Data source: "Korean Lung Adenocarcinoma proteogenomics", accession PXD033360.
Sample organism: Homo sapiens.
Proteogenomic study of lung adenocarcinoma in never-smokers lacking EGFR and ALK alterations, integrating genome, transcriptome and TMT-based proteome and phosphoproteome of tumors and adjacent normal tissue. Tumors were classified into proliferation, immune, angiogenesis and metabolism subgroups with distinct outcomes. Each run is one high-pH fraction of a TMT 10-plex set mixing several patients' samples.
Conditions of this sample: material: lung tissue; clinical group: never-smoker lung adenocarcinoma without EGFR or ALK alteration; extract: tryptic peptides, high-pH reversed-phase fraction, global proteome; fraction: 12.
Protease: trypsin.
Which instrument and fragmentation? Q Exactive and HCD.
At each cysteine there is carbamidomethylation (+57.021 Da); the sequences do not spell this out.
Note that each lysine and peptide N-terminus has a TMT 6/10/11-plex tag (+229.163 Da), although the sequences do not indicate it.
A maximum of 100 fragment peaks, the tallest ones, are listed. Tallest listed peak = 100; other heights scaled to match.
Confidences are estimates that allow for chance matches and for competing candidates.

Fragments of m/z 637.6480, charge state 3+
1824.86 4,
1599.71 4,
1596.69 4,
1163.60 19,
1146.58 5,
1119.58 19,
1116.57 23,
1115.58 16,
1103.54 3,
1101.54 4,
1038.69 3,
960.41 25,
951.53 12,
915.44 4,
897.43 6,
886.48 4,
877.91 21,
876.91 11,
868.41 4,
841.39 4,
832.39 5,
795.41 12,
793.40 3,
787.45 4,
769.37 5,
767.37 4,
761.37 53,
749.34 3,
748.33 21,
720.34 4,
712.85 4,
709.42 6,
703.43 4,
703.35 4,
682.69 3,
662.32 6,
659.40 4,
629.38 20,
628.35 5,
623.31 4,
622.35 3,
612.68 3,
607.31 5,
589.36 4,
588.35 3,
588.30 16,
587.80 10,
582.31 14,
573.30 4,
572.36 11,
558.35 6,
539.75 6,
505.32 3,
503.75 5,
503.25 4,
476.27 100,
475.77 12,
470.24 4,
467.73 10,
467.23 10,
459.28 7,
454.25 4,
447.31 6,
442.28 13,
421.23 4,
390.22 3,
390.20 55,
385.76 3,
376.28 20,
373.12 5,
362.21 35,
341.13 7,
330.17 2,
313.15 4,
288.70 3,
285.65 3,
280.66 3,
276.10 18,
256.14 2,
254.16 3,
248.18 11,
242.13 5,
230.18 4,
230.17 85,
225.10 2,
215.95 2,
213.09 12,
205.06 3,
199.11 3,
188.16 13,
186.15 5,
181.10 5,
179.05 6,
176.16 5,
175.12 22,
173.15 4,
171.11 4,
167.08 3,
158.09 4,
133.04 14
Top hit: CPTCPDACSTKR
Assignment confidence: confident
Modifications: only the fixed ones
Molecular formula: C71[13C]8H133N21[15N]2O25S3
Theoretical neutral mass: 1909.9214 Da
Mass error: +0.4 ppm
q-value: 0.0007
From protein: Integrin beta-5 (ITGB5, P18084)
Position in protein: 628-639
Species: Homo sapiens
Measured neutral mass: 1909.922 Da
Annotated peaks:
133.04  C(cam) immonium
158.09  y1-NH3
175.12  y1
230.17  intact tag
362.21  a1
373.12  int(CPD)
390.20  b1
476.27  y6^2
573.30  y8-H2O^2
582.31  y8^2
588.30  b3
662.32  y9^2
703.43  y4-NH3
712.85  y10^2
720.34  a4
748.33  b4
761.37  y11^2
951.53  y6
960.41  b6
1146.58  y8-NH3
1163.60  y8